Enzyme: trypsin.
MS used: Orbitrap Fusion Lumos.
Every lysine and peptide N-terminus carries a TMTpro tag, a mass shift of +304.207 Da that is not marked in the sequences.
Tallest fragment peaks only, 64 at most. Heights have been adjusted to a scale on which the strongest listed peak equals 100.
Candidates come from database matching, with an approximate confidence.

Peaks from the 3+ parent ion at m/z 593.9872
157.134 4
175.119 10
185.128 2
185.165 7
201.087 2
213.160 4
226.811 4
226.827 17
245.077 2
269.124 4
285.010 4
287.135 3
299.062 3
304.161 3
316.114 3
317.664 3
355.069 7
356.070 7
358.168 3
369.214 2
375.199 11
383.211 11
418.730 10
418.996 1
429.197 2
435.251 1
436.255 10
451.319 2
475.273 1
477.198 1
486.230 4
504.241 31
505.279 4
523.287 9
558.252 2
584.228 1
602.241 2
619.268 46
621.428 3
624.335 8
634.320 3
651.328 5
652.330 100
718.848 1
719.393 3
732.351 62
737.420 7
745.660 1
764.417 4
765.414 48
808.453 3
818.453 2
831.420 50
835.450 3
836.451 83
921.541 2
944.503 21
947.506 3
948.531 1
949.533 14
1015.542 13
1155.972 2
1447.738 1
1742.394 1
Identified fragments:
y1: 175.12
y2: 304.16
y3: 375.20
y4: 504.24
y5: 619.27
y6: 732.35
y7: 831.42
y8: 944.50
y9: 1015.54
b1: 436.26
b2: 523.29
b3: 652.33
b4: 765.41
b5: 836.45
b6: 949.53
y2-NH3: 287.14
y3-NH3: 358.17
y4-H2O: 486.23
y5-NH3: 602.24
b2-H2O: 505.28
b3-H2O: 634.32
a3: 624.34
a4: 737.42
a5: 808.45
a6: 921.54
int(IA-CO): 157.13
int(IA): 185.13
int(IV-CO): 185.17
int(EA): 201.09
int(IV): 213.16
int(DE): 245.08
int(DEA): 316.11
int(LDEA): 429.20
What it could be:
1) MSEIAIVLDEAER, probability 99%
PTMs: only the fixed ones
Molecular formula: C70[13C]7H131N17[15N]2O26S
Matched intensity: 84%
Bonds covered: 12 of 12
Residues the ladder does not order: none